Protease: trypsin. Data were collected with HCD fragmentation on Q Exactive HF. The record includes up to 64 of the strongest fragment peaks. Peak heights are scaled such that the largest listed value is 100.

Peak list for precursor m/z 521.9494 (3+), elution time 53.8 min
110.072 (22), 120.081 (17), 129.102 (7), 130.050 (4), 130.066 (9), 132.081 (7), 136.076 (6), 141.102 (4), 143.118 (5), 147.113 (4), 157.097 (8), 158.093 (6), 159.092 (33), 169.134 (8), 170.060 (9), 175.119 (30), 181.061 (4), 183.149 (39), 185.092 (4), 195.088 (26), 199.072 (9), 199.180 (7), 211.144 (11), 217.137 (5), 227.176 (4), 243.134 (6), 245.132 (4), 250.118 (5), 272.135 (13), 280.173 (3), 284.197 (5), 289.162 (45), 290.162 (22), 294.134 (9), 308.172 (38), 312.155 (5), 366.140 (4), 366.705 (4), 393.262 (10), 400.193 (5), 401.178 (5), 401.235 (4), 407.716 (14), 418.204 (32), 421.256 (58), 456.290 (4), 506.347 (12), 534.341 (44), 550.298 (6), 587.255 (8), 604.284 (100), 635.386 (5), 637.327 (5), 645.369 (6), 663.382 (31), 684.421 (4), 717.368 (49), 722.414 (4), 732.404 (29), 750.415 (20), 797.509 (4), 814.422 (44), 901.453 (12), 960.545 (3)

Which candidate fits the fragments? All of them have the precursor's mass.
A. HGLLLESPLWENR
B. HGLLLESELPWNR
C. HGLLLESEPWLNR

HGLLLESPLWENR, candidate A. Per candidate, the matched b and y ions number 15 for A, 11 for B and 11 for C.

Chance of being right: 99%
Fragment ions: 604.284 is y4; 421.256 is b4; 717.368 is y5; 289.162 is y2; 814.422 is y6; 534.341 is b5; 183.149 is PL-CO internal; 308.172 is b3; 159.092 is W immonium; 418.204 is y3; 663.382 is b6; 175.119 is y1; 732.404 is b7-H2O; 195.088 is b2; 110.072 is H immonium; 290.162 is b3-H2O; 750.415 is b7; 407.716 is y6++; 272.135 is y2-NH3; 901.453 is y7; 506.347 is a5; 211.144 is PL internal; 393.262 is a4; 294.134 is y4-NH3++; 587.255 is y4-NH3; 157.097 is SP-CO internal; 199.180 is LL-CO internal; 243.134 is LE internal; 158.093 is y1-NH3; 645.369 is b6-H2O; 635.386 is a6; 400.193 is y3-H2O; 401.178 is y3-NH3; 284.197 is GLL internal; 227.176 is LL internal; 185.092 is SP internal; 366.705 is b7-H2O++; 960.545 is b9